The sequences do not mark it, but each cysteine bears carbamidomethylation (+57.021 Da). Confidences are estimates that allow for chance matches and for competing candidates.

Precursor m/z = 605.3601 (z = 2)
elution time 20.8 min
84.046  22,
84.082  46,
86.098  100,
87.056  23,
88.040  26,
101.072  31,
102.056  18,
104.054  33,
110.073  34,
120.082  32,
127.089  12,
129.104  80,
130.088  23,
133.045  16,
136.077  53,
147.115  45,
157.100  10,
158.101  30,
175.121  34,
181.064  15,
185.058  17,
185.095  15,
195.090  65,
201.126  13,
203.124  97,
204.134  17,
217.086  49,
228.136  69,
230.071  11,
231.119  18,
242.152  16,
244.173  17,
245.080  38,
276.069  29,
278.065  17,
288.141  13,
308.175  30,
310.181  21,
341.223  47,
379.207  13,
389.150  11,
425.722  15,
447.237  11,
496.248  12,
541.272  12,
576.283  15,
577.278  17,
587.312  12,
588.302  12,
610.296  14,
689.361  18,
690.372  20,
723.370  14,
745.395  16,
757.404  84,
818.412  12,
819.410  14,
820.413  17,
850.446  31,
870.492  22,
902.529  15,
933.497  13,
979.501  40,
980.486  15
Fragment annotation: nothing assigned
Top candidate: no reliable match
Observed mass: 1208.706 Da

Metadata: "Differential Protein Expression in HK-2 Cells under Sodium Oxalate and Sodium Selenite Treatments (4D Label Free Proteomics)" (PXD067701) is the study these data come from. organism=Homo sapiens. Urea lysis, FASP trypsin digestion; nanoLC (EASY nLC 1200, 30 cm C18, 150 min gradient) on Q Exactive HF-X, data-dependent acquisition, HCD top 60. The sample: strain: HK-2; material: cells. Proteins were digested with trypsin. Frag. method: HCD.